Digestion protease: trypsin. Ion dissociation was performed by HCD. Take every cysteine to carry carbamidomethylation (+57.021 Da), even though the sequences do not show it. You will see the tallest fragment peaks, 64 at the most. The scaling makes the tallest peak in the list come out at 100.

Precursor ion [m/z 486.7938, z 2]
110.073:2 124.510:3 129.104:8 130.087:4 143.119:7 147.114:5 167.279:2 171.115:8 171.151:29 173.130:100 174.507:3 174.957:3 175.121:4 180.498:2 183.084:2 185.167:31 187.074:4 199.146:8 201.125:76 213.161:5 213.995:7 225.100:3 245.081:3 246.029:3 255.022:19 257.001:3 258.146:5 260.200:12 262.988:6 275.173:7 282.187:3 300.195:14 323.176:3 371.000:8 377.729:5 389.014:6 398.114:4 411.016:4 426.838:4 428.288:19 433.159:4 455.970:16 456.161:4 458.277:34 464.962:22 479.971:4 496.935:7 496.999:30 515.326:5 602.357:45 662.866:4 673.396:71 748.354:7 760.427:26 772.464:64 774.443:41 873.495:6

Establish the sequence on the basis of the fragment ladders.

Precursor (2+) at m/z 486.7938: neutral mass 971.573 Da.

y fragments, read from the C-terminus, starting with one water and one proton (19.018):
y1 147.114: +128.096 = K
y2 260.200: +113.086 = L/I
y4 428.288: +168.088 = tentatively A + P, order unknown
y5 515.326: +87.038 = S
y6 602.357: +87.031 = S
y7 673.396: +71.039 = A
y8 772.464: +99.068 = V
Subtracting the last y ion from MH+: 200.12 = tentatively L/I + S, or T + V, order unknown

Start at 1.007 (a proton) and follow the b series from the N-terminus:
b2 201.125: +200.118 = tentatively L/I + S, or T + V, order unknown
b3 300.195: +99.070 = V

From these steps alone: (200.118 Da)VASS(168.088 Da)LK. Each L may be isoleucine.

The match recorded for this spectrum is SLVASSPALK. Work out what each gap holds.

200.118 = SL (calculated 200.116)
168.088 = PA (calculated 168.090)
Peptide mass: 971.565 Da (calculated).

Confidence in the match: 99%
Fragment annotation:
ion	m/z
y1-H2O	129.104
y1-NH3	130.087
int. VA-CO	143.119
y1	147.114
int. VA	171.115
a2	173.130
int. LV-CO	185.167
b2	201.125
int. LV	213.161
int. VAS	258.146
y2	260.200
b3-H2O	282.187
b3	300.195
y8-H2O²⁺	377.729
y4	428.288
y5	515.326
y6	602.357
y7	673.396
y8	772.464